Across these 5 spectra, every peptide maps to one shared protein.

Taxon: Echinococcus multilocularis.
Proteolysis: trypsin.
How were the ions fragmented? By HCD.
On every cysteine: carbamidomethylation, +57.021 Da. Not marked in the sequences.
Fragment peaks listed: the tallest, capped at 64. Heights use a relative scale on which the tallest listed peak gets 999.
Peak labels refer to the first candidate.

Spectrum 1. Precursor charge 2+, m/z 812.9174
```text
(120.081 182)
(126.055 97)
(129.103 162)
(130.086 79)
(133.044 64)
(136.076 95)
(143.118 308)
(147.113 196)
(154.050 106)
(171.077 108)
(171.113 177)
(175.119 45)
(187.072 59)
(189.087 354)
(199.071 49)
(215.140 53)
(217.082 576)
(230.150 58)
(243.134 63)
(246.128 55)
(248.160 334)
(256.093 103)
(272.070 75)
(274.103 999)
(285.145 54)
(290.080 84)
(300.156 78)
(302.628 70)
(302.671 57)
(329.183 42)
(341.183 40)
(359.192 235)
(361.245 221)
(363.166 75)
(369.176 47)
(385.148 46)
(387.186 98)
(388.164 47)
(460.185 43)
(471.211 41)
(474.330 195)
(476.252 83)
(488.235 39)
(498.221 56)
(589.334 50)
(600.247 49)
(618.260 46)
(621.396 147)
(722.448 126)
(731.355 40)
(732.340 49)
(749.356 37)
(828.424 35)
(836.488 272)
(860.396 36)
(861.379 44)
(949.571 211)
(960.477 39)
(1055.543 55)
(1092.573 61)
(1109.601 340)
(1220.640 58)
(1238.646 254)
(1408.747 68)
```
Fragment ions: y1 = 147.113, y2 = 248.160, y3 = 361.245, y4 = 474.330, y5 = 621.396, y6 = 722.448, y7 = 836.488, y8 = 949.571, y9 = 1109.601, y10 = 1238.646, y12 = 1408.747, b2 = 217.082, b3 = 274.103, b4 = 387.186, y1-H2O = 129.103, y1-NH3 = 130.086, y2-H2O = 230.150, y9-NH3 = 1092.573, y10-H2O = 1220.640, b2-H2O = 199.071, b3-H2O = 256.093, b4-H2O = 369.176, b5-H2O = 498.221, a2 = 189.087, a4 = 359.192, internal GL-CO = 143.118, internal GL = 171.113, internal EG = 187.072, internal LT = 215.140, internal LE = 243.134, internal EC-H2O = 272.070, internal EC = 290.080, internal EGL = 300.156, internal LNT = 329.183, internal NTF = 363.166, internal CLN = 388.164, internal GLEC = 460.185, internal LNTF = 476.252, imm F = 120.081, imm C(cam) = 133.044
First choice: SEGLECLNTFLLTK
Est. probability: 99%
Alternatives: -

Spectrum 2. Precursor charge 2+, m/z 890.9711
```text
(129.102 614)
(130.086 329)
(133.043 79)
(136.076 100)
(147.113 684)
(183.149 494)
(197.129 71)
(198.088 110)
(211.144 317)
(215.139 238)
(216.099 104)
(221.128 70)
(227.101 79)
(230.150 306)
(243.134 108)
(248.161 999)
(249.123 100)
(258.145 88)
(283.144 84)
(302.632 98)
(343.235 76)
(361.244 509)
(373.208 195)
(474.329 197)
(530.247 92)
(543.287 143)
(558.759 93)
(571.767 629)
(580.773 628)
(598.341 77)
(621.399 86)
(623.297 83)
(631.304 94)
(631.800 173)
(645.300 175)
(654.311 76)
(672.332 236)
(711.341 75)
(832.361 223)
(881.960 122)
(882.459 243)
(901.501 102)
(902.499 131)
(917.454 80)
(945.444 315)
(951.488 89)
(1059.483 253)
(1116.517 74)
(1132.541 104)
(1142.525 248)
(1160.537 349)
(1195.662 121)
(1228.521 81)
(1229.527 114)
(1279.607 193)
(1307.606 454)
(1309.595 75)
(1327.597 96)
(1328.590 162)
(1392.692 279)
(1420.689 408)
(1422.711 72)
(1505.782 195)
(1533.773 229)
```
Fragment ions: y1 = 147.113, y2 = 248.161, y3 = 361.244, y4 = 474.329, y5 = 621.399, b5 = 543.287, b6 = 672.332, b7 = 832.361, b8 = 945.444, b9 = 1059.483, b9++ = 530.247, b10 = 1160.537, b10++ = 580.773, b11 = 1307.606, b11++ = 654.311, b12 = 1420.689, b13 = 1533.773, y1-H2O = 129.102, y1-NH3 = 130.086, y2-H2O = 230.150, y3-H2O = 343.235, b10-H2O = 1142.525, b10-H2O++ = 571.767, b11-H2O++ = 645.300, a8 = 917.454, a10 = 1132.541, a11 = 1279.607, a12 = 1392.692, a13 = 1505.782, prec-H2O++ = 881.960, prec-NH3++ = 882.459, internal LT-H2O = 197.129, internal NT-H2O = 198.088, internal LT = 215.139, internal NT = 216.099, internal TF-CO = 221.128, internal LE = 243.134, internal TF = 249.123, imm C(cam) = 133.043
First choice: RSEGLECLNTFLLTK
Est. probability: 99%
Alternatives: -

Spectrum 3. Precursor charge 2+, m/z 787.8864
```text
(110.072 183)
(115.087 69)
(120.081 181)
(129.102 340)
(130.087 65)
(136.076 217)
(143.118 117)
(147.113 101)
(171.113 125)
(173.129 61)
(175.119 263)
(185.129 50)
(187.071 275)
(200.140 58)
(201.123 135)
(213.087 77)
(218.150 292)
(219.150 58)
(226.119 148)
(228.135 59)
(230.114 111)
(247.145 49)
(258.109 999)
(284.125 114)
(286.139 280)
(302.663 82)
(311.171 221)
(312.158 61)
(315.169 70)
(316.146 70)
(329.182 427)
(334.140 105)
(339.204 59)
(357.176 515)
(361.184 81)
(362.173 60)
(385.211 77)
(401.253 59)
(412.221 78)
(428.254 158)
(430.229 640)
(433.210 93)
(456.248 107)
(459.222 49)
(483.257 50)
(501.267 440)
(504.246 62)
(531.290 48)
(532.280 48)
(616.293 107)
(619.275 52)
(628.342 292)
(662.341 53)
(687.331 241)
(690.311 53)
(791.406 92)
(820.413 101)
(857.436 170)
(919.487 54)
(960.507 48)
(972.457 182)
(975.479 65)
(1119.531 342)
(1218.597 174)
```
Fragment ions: y1 = 147.113, y2 = 218.150, y4 = 430.229, y5 = 501.267, y6 = 616.293, y7 = 687.331, y9 = 857.436, y10 = 972.457, y11 = 1119.531, y12 = 1218.597, b2 = 187.071, b3 = 258.109, b4 = 357.176, b5 = 456.248, y1-H2O = 129.102, y1-NH3 = 130.087, y2-H2O = 200.140, y2-NH3 = 201.123, y3-H2O = 315.169, y4-H2O = 412.221, y5-H2O = 483.257, a3 = 230.114, a4 = 329.182, internal AV-CO = 143.118, internal AV = 171.113, internal PD = 213.087, internal VF-CO = 219.150, internal VF = 247.145, internal DAP = 284.125, internal DAV = 286.139, internal FDA = 334.140, internal VFD = 362.173, internal VFDA = 433.210, imm F = 120.081
First choice: ADAVVFDAVADAPDAK
Est. probability: 99%
Alternatives: -

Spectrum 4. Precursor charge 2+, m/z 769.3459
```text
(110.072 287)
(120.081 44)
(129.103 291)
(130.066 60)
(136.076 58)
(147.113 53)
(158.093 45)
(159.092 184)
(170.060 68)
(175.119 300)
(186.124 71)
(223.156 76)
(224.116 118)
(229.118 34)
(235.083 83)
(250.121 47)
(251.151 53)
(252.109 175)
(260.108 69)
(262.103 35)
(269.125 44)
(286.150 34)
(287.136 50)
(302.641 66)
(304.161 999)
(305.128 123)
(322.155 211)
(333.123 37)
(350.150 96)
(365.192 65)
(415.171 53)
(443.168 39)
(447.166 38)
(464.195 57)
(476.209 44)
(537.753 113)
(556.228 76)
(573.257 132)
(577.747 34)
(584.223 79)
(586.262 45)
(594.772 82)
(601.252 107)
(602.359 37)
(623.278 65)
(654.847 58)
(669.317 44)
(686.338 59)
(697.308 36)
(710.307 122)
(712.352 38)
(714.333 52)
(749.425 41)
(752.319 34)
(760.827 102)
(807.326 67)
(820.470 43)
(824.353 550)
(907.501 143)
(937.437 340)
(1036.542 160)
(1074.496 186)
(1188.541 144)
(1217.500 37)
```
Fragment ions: y1 = 175.119, y2 = 304.161, y4 = 476.209, y5 = 623.278, y6 = 710.307, y7 = 824.353, y8 = 937.437, y9 = 1074.496, y9++ = 537.753, y10 = 1188.541, y10++ = 594.772, b2 = 350.150, b3 = 464.195, b4 = 601.252, b5 = 714.333, y1-NH3 = 158.093, y2-H2O = 286.150, y2-NH3 = 287.136, y7-NH3 = 807.326, y10-NH3++ = 586.262, b3-NH3 = 447.166, b4-NH3 = 584.223, b5-NH3 = 697.308, b10-NH3 = 1217.500, a2 = 322.155, a4 = 573.257, a5 = 686.338, prec-NH3++ = 760.827, internal HI-CO = 223.156, internal NH-CO = 224.116, internal HI = 251.151, internal NH = 252.109, internal NHI = 365.192, internal YNH = 415.171, imm H = 110.072, imm F = 120.081, imm Y = 136.076, imm W = 159.092
First choice: WYNHINSFGDER
Est. probability: 99%
Alternatives: -

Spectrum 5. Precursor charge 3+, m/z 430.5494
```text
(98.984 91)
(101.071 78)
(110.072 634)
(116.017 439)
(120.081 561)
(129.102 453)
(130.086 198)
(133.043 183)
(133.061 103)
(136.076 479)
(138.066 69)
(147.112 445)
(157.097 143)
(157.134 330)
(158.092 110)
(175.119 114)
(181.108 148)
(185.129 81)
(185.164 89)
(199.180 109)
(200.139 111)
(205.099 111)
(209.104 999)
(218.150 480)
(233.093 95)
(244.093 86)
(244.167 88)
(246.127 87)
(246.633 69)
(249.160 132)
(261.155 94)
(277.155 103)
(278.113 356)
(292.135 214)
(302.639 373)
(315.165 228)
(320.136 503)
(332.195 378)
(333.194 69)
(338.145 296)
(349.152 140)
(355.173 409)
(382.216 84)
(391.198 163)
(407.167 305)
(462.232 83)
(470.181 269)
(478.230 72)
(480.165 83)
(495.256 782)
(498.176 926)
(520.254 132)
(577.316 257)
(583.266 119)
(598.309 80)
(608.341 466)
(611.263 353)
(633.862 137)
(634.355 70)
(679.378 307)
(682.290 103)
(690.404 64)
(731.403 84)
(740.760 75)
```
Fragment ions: y1 = 147.112, y2 = 218.150, y3 = 332.195, y4 = 495.256, y5 = 608.341, y6 = 679.378, b2 = 209.104, b3 = 338.145, b4 = 498.176, b5 = 611.263, y1-H2O = 129.102, y1-NH3 = 130.086, y2-H2O = 200.139, y3-NH3 = 315.165, y4-NH3 = 478.230, b3-H2O = 320.136, b4-H2O = 480.165, a2 = 181.108, a4 = 470.181, a5 = 583.266, internal IA-CO = 157.134, internal IA = 185.129, internal IY-CO = 249.160, internal IY = 277.155, internal YN = 278.113, internal YNA = 349.152, internal IYN = 391.198, internal AIYN = 462.232, imm H = 110.072, imm C(cam) = 133.043, imm Y = 136.076
First choice: HAECIAIYNAK
Est. probability: 99%
Alternatives: -

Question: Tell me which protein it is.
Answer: Elongation factor 1 beta (EmuJ_000954000, A0A068YBB9).

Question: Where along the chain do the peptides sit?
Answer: RSEGLECLNTFLLTK (8-22), SEGLECLNTFLLTK (9-22), ADAVVFDAVADAPDAK (33-48), WYNHINSFGDER (55-66), HAECIAIYNAK (113-123).

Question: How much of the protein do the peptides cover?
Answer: Sequence coverage: 54/220 residues, 25%.